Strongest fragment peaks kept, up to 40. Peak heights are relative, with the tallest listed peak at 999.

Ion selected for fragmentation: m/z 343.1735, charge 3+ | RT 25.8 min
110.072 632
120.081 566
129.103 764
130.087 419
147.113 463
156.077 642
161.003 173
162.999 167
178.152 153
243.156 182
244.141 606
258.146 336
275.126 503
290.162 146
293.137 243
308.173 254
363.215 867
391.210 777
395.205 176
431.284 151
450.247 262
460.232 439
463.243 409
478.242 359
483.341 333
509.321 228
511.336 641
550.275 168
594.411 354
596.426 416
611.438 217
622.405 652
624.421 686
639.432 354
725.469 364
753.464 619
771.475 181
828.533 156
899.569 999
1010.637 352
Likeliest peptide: RSFSSGLHH
Chance of being right: 0.99
Modified residues: none | Formula: C44H66N16O13 | Theoretical neutral mass: 1026.4995 Da | Protein's organism: Homo sapiens | Neutral mass: 1026.499 Da | Residues whose order the peaks leave open: R1-S2, G6-L7
Peak assignments: y1 (156.077), y2 (293.137), y4 (463.243), y5 (550.275), b2 (244.141), b3 (391.210), b4 (478.242), y2-H2O (275.126), b4-H2O (460.232), a3 (363.215), a4 (450.247), internal SGL (258.146), internal GLH (308.173), internal SGLH (395.205), imm. H (110.072), imm. F (120.081)

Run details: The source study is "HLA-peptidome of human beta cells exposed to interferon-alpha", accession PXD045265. Organism: Homo sapiens. The sample: strain: ECN90 beta-cell line; material: pancreatic beta cells; treatment: interferon-alpha; fraction: even HPLC fractions pool. No protease digestion was performed before the peptides were measured. Spectrometer: Q Exactive HF.